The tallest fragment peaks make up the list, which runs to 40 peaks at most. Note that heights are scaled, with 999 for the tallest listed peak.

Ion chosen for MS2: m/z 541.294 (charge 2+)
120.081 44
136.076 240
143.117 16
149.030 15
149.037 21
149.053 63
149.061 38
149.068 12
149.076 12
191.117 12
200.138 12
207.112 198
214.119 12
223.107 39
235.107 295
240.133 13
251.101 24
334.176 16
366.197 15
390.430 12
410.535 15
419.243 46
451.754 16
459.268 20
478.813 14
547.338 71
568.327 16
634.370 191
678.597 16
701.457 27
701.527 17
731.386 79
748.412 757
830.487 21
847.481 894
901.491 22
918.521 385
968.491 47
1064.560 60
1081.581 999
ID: YAVNSKRML
Est. probability: 99%
Modified residues: none
Chemical formula: C47H80N14O13S
Share of listed intensity explained: 88%
Bond coverage: 6 of 8
From protein: Kelch repeat and BTB domain-containing protein 7 (KBTBD7, Q8WVZ9)
Taxon: Homo sapiens
Observed mass: 1080.573 Da
Stretches of unproven order: R7-L9
Peak identities:
136.076,imm. Y
207.112,a2+
214.119,int VN
235.107,b2+
334.176,b3+
366.197,y6-NH3++
419.243,y3+
547.338,y4+
634.370,y5+
731.386,y6-NH3+
748.412,y6+
847.481,y7+
901.491,y8-NH3+
918.521,y8+
1081.581,parent+

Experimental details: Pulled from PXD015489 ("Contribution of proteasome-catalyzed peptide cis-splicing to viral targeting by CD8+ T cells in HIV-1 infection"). The analysed material came from Homo sapiens. Conditions of this sample: strain: CD4.221 HLA-C*03:03 transfectant; material: B cell line cells; treatment: HIV-1 NL4-3 infection; extract: HLA class I-bound peptides (W6/32 immunoprecipitation). Sample preparation did not include digestion with a protease. Source instrument: Orbitrap Fusion Lumos.